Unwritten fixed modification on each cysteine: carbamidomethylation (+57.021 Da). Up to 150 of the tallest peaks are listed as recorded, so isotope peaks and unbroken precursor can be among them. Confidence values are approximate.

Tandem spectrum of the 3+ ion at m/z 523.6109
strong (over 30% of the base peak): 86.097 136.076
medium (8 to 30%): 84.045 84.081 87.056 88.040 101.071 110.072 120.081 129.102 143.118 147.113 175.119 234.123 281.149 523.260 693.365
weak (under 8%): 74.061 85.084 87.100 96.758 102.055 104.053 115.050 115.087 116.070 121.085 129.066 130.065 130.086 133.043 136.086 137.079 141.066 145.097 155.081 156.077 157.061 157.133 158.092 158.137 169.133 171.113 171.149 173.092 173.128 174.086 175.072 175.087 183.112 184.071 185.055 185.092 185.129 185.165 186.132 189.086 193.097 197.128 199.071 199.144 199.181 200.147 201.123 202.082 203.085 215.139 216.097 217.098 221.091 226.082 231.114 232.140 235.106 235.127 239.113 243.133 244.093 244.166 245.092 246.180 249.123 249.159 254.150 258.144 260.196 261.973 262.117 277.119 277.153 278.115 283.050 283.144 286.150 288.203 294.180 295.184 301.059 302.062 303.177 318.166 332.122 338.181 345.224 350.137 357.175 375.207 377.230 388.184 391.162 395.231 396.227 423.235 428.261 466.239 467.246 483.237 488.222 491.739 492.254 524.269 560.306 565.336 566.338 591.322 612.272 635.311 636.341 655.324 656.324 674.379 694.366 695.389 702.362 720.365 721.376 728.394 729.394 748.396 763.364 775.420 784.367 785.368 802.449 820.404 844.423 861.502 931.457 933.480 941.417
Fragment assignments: 175.119 is y1+ | 303.177 is y3+ | 466.239 is y4+ | 636.341 is y6+ | 693.365 is y7+ | 185.129 is b2+ | 423.235 is b4+ | 635.311 is b6+ | 318.166 is b6++ | 748.396 is b7+ | 933.480 is b9+ | 158.092 is y1-NH3+ | 286.150 is y3-NH3+ | 157.133 is a2+ | 278.115 is GYG internal | 357.175 is DLQ internal | 74.061 is imm(T) | 84.045 is imm(Q-NH3) | 86.097 is imm(L/I) | 88.040 is imm(D) | 101.071 is imm(Q) | 110.072 is imm(H) | 136.076 is imm(Y) | 87.100 is imm(L/I) 13C | 137.079 is imm(Y) 13C | 158.137 is a2+ 13C | 186.132 is b2+ 13C | 467.246 is y4+ 13C | 694.366 is y7+ 13C
Leading candidate: IATHPDLQGLGYGAR
Est. probability: 0.99
Modified residues: none; Formula: C69H109N21O21; Monoisotopic mass: 1567.8107 Da; Error: +0.1 ppm; Bond coverage: 9 of 14; From protein: RNA cytidine acetyltransferase (TRIADDRAFT_20052, B3RLU6); Residues: 641-655; Measured neutral mass: 1567.811 Da; Order not shown by the fragments: I1-A2, T3-H4, P5-D6, L10-G11, G13-A14

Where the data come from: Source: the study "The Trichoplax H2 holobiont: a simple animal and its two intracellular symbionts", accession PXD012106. The sample under study is from Trichoplax sp. H2. Sample conditions: material: whole animals. Protease: trypsin. Acquisition details: instrument Q Exactive, fragmentation HCD.